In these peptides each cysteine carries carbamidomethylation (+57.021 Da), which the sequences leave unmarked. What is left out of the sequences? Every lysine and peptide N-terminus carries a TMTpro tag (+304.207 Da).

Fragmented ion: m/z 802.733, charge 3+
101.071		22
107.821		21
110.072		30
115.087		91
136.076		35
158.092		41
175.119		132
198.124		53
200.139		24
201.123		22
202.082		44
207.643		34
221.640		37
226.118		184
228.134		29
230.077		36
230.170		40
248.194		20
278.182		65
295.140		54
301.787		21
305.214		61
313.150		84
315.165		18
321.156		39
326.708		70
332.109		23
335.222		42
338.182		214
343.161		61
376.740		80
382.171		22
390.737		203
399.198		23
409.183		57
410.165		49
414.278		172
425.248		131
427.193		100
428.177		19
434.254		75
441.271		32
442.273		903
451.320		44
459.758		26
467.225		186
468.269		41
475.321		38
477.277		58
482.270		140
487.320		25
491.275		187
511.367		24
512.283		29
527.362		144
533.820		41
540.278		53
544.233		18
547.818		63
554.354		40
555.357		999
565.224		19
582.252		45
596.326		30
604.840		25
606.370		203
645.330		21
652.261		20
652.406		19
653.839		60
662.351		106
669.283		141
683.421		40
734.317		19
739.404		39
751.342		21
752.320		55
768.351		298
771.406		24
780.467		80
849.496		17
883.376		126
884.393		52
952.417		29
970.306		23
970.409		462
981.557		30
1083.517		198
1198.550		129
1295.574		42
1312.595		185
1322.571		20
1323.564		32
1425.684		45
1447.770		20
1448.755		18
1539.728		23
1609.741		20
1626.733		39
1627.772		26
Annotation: b2 at 555.357, b1 at 442.273, y8 at 970.409, y6 at 768.351, y2 at 338.182, b4 2+ at 390.737, b6 2+ at 491.275, y3 at 467.225, int. PQ at 226.118, a1 at 414.278, a2 at 527.362, y5 at 669.283, b6-H2O 2+ at 482.270, y1 at 175.119, b5-H2O 2+ at 425.248, y7 at 883.376, b9 2+ at 662.351, int. PQSN at 427.193, int. PQS at 313.150, b4 at 780.467, b5 2+ at 434.254, b3 2+ at 326.708, b2 2+ at 278.182, b7 2+ at 547.818, int. LND at 343.161, tag ion at 305.214, b9-NH3 2+ at 653.839, int. PQS-H2O at 295.140, int. PQ-CO at 198.124, int. PQSNL at 540.278, y4 at 582.252, int. SN at 202.082, y1-NH3 at 158.092, y2-NH3 at 321.156, y14 at 1626.733, b1 2+ at 221.640, int. ND at 230.077, immonium Y at 136.076, immonium H at 110.072, b8-NH3 2+ at 596.326, int. NL at 228.134, b8 2+ at 604.840, int. NL-CO at 200.139, int. SDE at 332.109, int. IS at 201.123, immonium Q at 101.071, y5-NH3 at 652.261, y4-NH3 at 565.224, b3 at 652.406, int. SNL at 315.165, b5-H2O at 849.496
Sequence: HLPQSNLNDISDVSDEYR, very high, 99%
Monoisotopic mass: 2405.1784 Da
Share of listed intensity explained: 73%
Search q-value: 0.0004
Residues the ladder does not order: none

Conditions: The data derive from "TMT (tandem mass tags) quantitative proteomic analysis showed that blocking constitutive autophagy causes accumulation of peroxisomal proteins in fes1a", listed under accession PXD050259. Source species: Arabidopsis thaliana. Conditions of this sample: material: seedlings; medium: MS solid medium. The proteins had been digested by trypsin. Setup: Q Exactive HF, HCD.